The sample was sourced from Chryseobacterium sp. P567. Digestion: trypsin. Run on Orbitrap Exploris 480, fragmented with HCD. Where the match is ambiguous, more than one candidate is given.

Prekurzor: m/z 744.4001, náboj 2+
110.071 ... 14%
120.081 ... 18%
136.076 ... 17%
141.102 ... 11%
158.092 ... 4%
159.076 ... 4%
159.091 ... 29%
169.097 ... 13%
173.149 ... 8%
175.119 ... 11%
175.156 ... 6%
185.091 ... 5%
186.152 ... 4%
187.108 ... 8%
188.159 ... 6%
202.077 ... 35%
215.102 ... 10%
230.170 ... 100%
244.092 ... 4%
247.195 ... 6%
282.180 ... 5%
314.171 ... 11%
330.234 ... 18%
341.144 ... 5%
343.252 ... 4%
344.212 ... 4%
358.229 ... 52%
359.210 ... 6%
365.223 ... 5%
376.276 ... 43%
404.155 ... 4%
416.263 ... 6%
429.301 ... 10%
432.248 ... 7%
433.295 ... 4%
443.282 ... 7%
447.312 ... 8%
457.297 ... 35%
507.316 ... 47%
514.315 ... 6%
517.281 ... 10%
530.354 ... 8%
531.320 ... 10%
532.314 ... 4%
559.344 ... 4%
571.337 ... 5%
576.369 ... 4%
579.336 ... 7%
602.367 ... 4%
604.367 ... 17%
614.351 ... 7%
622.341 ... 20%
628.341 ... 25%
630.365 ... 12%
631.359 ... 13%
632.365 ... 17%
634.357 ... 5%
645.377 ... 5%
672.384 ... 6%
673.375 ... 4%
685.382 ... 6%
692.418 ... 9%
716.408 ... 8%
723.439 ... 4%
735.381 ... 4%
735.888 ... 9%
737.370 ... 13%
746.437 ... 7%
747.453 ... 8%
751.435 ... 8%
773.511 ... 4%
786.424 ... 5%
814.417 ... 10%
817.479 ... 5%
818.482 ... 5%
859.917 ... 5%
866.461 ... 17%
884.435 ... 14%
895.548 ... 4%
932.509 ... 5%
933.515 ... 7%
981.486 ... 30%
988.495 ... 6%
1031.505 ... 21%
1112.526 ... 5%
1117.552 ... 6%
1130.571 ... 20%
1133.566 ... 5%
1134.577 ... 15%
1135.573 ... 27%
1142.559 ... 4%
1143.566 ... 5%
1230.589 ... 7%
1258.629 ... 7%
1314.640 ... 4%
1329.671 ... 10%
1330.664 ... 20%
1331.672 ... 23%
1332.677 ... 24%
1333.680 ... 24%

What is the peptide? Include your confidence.
1. (tmt)-QVFFN(deam)DMK(tmt), probability 0.99

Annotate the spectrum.
120.08 → immonium F
230.17 → intact tag
330.23 → a1
358.23 → b1
376.28 → y1
429.30 → a2
457.30 → b2
507.32 → y2
576.37 → a3
604.37 → b3
622.34 → y3
723.44 → a4
735.89 → parent-NH3²⁺
737.37 → y4
751.44 → b4
866.46 → b5
884.44 → y5
981.49 → b6
1031.51 → y6
1112.53 → b7
1130.57 → y7

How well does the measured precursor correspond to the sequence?
The m/z calculates to 744.4021, so the error is -2.6 ppm.

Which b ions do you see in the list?
b1, b2, b3, b4, b5, b6 and b7.

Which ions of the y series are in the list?
y1, y2, y3, y4, y5, y6 and y7.